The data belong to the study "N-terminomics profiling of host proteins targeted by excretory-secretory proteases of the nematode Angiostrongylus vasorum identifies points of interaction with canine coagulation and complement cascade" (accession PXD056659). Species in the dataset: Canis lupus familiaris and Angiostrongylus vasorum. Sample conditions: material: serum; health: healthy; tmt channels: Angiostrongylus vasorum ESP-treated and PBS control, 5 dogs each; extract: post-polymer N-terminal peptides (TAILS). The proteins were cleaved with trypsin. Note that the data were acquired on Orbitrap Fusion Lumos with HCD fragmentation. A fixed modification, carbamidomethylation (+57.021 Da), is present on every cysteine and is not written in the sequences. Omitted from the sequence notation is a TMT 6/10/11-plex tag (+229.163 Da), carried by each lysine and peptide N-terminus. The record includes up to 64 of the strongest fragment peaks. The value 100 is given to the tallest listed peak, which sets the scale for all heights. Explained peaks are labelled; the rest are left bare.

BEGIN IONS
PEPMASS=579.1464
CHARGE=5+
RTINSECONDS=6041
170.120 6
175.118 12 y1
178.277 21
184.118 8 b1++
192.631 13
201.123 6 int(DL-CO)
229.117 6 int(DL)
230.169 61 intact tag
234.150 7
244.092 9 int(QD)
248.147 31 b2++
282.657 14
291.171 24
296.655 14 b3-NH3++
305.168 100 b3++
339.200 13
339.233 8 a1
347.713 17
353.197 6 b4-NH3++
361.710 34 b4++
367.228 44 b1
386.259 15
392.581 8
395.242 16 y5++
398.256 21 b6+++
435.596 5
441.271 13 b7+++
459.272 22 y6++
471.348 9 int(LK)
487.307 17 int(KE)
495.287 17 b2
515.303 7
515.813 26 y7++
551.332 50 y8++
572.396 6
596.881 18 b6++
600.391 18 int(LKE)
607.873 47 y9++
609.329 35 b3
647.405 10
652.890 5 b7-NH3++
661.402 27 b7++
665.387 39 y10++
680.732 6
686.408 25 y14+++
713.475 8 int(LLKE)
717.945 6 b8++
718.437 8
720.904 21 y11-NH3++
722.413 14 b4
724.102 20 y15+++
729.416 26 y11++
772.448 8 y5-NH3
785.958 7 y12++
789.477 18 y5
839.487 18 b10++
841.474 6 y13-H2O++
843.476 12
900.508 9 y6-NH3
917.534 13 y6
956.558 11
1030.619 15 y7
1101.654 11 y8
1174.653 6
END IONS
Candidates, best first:
  HQNLLKELQDLALQGAKER [0.99]
Elemental formula: C119[13C]12H222N33[15N]3O36
Calculated monoisotopic mass: 2890.6961 Da
Explained intensity: 82%
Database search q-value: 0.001